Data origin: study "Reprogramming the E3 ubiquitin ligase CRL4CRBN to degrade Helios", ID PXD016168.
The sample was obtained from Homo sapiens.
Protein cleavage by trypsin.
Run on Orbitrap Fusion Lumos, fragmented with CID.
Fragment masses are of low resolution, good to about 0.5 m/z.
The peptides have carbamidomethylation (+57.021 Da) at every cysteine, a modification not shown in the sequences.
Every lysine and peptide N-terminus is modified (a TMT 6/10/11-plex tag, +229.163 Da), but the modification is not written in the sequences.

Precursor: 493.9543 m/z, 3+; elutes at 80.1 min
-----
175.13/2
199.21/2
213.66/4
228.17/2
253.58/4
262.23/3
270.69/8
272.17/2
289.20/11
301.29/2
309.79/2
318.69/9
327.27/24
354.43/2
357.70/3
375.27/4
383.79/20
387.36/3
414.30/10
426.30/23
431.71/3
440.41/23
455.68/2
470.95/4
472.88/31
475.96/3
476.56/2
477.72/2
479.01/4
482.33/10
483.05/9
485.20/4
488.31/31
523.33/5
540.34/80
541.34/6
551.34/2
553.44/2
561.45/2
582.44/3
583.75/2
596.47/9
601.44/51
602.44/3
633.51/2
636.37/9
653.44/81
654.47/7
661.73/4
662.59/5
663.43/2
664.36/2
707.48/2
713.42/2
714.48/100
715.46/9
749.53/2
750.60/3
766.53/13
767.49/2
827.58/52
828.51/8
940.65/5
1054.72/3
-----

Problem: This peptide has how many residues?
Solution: 10 amino acid residues.

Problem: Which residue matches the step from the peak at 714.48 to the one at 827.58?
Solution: Here the gap is 113.10, a match for leucine or isoleucine (L/I) with its residue mass of 113.08.

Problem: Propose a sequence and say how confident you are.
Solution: ELEIIINHNR [99%]

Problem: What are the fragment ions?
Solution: 213.66 -> y3(2+) | 270.69 -> y4(2+) | 272.17 -> y2-17 | 289.20 -> y2 | 327.27 -> y5(2+) | 383.79 -> y6(2+) | 414.30 -> b5(2+) | 426.30 -> y3 | 440.41 -> y7(2+) | 470.95 -> b6(2+) | 488.31 -> parent-18(3+) | 523.33 -> y4-17 | 540.34 -> y4 | 541.34 -> y4 M+1 | 596.47 -> b8(2+) | 601.44 -> b3 | 602.44 -> b3 M+1 | 636.37 -> y5-17 | 653.44 -> y5 or b9(2+) | 714.48 -> b4 | 715.46 -> b4 M+1 | 766.53 -> y6 | 767.49 -> y6 M+1 | 827.58 -> b5 | 828.51 -> b5 M+1 | 940.65 -> b6 | 1054.72 -> b7

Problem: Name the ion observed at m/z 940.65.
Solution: Identity of m/z 940.65: b6 - the first 6 residues (ELEIII), charge 1+.

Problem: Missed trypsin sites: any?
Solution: No.

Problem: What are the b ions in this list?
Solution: b3, b4, b5, b6, b7 and b8.